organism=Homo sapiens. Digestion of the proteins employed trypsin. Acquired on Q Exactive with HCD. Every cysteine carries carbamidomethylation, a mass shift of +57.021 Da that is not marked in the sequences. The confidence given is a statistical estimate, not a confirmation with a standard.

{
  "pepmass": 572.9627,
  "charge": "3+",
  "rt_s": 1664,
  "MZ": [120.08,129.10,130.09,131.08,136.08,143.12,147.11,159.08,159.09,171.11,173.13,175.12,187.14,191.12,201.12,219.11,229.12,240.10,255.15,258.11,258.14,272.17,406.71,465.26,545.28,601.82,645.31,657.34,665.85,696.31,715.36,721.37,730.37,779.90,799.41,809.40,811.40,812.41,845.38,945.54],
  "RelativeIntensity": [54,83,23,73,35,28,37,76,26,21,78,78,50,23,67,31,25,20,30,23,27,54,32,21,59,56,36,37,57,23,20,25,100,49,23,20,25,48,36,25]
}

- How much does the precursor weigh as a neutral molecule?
  Applying (m/z − 1.00728) × 3 yields 1715.866 Da.

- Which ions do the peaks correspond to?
  131.08 -> a2, 143.12 -> int AV-CO, 159.08 -> b2, 171.11 -> int AV, 175.12 -> y1, 201.12 -> int VE-CO, 229.12 -> int VE, 240.10 -> int EQ-H2O, 255.15 -> y2-NH3, 258.11 -> int EQ, 258.14 -> b3, 272.17 -> y2, 465.26 -> y8^2, 545.28 -> y9^2, 601.82 -> y10^2, 657.34 -> y11-NH3^2, 665.85 -> y11^2, 721.37 -> y12-H2O^2, 730.37 -> y12^2, 779.90 -> y13^2, 799.41 -> y7-NH3

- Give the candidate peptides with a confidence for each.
  1. SAVEQLCLAESTRPR: secure